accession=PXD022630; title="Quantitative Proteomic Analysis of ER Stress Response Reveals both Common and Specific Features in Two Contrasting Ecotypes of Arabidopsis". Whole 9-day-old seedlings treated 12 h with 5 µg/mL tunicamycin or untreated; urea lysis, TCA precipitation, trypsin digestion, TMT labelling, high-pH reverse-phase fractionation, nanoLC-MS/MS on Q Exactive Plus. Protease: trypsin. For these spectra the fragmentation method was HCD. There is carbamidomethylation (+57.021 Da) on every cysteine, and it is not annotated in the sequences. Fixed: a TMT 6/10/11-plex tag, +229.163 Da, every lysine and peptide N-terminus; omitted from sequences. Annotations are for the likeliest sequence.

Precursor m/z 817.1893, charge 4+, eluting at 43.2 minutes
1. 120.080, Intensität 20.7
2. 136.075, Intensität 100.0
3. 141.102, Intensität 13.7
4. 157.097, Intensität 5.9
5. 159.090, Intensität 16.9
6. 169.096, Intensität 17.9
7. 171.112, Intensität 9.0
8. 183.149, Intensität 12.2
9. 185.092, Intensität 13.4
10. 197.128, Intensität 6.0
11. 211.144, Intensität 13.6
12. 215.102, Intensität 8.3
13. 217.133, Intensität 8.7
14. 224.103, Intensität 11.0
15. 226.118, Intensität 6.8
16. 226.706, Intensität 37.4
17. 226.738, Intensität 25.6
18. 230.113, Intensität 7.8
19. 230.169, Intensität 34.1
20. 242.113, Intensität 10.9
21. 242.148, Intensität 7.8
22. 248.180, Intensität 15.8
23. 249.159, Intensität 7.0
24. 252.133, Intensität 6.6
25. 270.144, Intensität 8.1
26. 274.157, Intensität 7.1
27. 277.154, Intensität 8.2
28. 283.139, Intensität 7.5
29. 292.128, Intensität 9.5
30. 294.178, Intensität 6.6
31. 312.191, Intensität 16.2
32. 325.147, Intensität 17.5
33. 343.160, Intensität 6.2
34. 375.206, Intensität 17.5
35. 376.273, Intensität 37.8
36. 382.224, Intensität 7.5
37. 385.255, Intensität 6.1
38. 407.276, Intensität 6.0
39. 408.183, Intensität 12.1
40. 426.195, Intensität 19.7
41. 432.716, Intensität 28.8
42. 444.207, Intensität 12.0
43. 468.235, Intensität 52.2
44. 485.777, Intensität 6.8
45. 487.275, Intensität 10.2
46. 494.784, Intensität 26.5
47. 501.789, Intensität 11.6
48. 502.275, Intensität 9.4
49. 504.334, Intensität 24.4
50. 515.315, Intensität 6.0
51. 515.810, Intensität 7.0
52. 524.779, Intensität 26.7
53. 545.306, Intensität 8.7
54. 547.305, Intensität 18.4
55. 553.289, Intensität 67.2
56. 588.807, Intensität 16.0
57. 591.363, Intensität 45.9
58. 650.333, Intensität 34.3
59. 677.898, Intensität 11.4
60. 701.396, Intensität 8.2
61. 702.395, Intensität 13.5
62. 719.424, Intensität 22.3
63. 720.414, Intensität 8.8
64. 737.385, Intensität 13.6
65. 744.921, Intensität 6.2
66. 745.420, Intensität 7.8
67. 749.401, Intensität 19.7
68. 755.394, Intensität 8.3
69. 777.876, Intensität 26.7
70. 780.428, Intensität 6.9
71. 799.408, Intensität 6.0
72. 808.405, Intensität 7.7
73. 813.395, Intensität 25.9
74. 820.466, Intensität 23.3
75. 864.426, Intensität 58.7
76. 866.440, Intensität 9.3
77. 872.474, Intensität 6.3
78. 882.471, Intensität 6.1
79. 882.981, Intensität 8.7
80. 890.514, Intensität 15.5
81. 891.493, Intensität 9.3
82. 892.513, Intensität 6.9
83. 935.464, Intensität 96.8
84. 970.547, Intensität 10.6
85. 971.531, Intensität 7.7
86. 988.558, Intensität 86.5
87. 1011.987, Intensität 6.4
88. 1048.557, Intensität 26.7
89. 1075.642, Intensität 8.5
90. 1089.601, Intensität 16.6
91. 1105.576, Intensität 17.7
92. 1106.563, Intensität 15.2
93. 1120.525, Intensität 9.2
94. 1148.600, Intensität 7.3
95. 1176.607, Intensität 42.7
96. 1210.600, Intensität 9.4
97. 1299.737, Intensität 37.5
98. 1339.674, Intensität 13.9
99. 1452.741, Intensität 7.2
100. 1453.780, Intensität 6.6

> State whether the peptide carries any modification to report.
Yes. On the peptide: deamidation on N6.

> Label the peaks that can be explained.
  376.273 y_1
  504.334 y_2
  591.363 y_3
  719.424 y_4
  820.466 y_5
  891.493 y_6
  988.558 y_7
  494.784 y_7++
  1089.601 y_8
  545.306 y_8++
  1299.737 y_10
  487.275 b_3
  650.333 b_4
  749.401 b_5
  864.426 b_6
  935.464 b_7
  1048.557 b_8
  1105.576 b_9
  1176.607 b_10
  1339.674 b_11
  1452.741 b_12
  701.396 y_4-H2O
  702.395 y_4-NH3
  970.547 y_7-H2O
  971.531 y_7-NH3
  485.777 y_7-H2O++
  1148.600 a_10
  141.102 internal-AP-CO
  157.097 internal-PS-CO
  169.096 internal-AP
  171.112 internal-IG
  183.149 internal-PL-CO
  185.092 internal-PS
  211.144 internal-PL
  215.102 internal-VN[+0.9840]
  224.103 internal-PSG-H2O
  230.113 internal-TQ
  242.113 internal-PSG
  242.148 internal-AIG
  249.159 internal-YL-CO
  252.133 internal-TPA-H2O
  270.144 internal-TPA
  277.154 internal-YL
  292.128 internal-GAY
  294.178 internal-TPL-H2O
  312.191 internal-TPL
  343.160 internal-PSGT
  444.207 internal-PSGTT
  136.075 Y immonium
  230.169 intact tag
  1106.563 b_9 iso1

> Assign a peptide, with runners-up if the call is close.
AGEYVN[+0.9840]AIGAYLAPSGTTPLTPATQSQK
Confidence: 99%
Close rivals: none found